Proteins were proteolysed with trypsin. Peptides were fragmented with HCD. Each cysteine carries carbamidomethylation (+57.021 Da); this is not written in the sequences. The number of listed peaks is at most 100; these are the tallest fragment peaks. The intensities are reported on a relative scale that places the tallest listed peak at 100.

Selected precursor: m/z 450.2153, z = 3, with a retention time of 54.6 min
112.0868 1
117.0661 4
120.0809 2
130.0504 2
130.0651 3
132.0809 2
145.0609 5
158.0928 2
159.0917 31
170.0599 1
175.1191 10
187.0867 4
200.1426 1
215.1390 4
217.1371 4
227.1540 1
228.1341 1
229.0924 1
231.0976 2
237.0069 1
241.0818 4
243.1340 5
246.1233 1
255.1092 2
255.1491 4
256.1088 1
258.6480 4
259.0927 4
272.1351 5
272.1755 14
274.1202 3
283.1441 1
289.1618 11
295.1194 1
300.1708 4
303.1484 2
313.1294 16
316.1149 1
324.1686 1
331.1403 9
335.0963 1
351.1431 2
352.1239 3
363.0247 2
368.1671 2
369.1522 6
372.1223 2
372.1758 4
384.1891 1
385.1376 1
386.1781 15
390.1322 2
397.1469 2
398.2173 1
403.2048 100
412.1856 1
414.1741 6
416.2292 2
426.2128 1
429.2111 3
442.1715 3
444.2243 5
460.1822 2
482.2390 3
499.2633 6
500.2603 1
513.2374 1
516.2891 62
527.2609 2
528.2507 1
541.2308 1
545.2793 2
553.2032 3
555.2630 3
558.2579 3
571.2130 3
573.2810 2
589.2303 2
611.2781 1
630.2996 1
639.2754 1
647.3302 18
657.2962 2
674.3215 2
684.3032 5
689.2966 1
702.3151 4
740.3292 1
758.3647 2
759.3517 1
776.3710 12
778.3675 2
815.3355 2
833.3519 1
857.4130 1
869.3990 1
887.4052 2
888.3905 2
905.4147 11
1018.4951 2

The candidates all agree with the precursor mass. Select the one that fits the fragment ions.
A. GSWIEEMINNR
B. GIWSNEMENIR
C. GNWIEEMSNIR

GSWIEEMINNR, option A. How many b and y ions match? 15 for A, 4 for B and 1 for C.

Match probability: 0.99
Peak identities: 403.2048 -> y3; 516.2891 -> y4; 159.0917 -> W immonium; 647.3302 -> y5; 313.1294 -> b3-H2O; 386.1781 -> y3-NH3; 272.1755 -> int(WI-CO); 776.3710 -> y6; 905.4147 -> y7; 289.1618 -> y2; 175.1191 -> y1; 331.1403 -> b3; 499.2633 -> y4-NH3; 684.3032 -> b6-H2O; 145.0609 -> b2; 243.1340 -> int(IE); 272.1351 -> y2-NH3; 444.2243 -> b4; 259.0927 -> int(EE); 372.1758 -> int(IEE); 117.0661 -> a2; 702.3151 -> b6; 300.1708 -> int(WI); 258.6480 -> y4(2+); 241.0818 -> int(EE-H2O); 215.1390 -> int(IE-CO); 558.2579 -> int(WIEE); 429.2111 -> int(WIE); 274.1202 -> int(SW); 416.2292 -> a4; 815.3355 -> b7-H2O; 1018.4951 -> y8; 372.1223 -> int(EEM-H2O); 390.1322 -> int(EEM); 158.0928 -> y1-NH3; 231.0976 -> int(EE-CO); 758.3647 -> y6-H2O; 888.3905 -> y7-NH3; 303.1484 -> a3; 887.4052 -> y7-H2O; 426.2128 -> b4-H2O; 759.3517 -> y6-NH3; 229.0924 -> int(NN); 256.1088 -> int(SW-H2O); 833.3519 -> b7; 630.2996 -> y5-NH3; 246.1233 -> int(SW-CO); 228.1341 -> int(IN); 324.1686 -> y5(2+); 112.0868 -> R-NH3 immonium